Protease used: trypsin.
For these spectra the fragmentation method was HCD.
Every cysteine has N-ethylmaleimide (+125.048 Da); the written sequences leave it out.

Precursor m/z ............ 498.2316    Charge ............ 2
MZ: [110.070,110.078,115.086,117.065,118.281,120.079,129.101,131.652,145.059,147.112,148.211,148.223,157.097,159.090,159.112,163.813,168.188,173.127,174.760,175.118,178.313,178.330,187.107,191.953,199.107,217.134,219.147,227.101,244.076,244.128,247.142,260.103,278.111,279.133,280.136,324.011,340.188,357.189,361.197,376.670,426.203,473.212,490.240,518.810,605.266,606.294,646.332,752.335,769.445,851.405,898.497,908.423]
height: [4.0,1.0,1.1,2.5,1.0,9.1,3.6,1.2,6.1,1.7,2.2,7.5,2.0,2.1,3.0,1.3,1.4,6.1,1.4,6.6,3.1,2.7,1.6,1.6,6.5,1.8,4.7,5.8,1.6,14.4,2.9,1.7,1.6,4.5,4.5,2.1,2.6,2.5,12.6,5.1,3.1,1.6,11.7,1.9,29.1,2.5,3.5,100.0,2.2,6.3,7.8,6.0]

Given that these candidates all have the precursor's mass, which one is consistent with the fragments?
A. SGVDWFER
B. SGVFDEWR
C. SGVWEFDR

B
Matched b and y ion counts: 8 for A, 11 for B and 8 for C.

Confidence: 0.99
Peak labels: 175.118 (y1); 361.197 (y2); 490.240 (y3); 605.266 (y4); 752.335 (y5); 376.670 (y5^2); 851.405 (y6); 426.203 (y6^2); 908.423 (y7); 145.059 (b2); 244.128 (b3); 473.212 (y3-NH3); 117.065 (a2); 129.101 (internal-GV-CO); 157.097 (internal-GV); 219.147 (internal-VF-CO); 247.142 (internal-VF); 120.079 (imm. F); 159.090 (imm. W)